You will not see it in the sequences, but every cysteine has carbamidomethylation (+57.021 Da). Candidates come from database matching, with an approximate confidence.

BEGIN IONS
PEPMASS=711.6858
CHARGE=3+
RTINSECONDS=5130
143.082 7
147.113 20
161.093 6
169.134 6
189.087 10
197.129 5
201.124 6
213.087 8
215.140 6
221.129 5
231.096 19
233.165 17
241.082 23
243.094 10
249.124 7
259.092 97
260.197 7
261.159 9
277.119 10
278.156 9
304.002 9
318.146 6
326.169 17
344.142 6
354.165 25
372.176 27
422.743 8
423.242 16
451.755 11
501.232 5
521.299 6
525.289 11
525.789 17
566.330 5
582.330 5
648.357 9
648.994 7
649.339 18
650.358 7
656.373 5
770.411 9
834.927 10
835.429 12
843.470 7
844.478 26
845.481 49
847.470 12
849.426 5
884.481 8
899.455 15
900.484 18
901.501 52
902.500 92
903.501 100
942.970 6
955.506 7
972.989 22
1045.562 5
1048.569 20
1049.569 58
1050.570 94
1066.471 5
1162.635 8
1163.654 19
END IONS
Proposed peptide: STFEEEGREIADITHALSK (confidence 90%)
Modifications: none; Calculated monoisotopic mass: 2132.0386 Da; Precursor mass error: -1.4 ppm; Explained intensity: 12%; Cleavages seen: 8 of 18; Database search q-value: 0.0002; Measured neutral mass: 2132.036 Da
Ion assignments: 147.113: y1 +K, 656.373: y6, 884.481: y8 +DI, 955.506: y9 +A, 770.411: y14^2, 834.927: y15^2 +E, 899.455: y16^2 +E, 972.989: y17^2 +F, 648.994: y17^3, 189.087: b2 +ST, 201.124: y4-NH3^2, 318.146: b3-H2O, 161.093: a2, 835.429: y15^2 isotope

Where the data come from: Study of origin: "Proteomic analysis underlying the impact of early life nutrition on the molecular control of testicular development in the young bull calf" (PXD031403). The sample is from Bos taurus. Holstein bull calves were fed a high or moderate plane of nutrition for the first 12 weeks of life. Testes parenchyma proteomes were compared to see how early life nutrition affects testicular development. The sample: material: testes parenchyma. Proteins were proteolysed with trypsin. Instrument and fragmentation method: Q Exactive, HCD.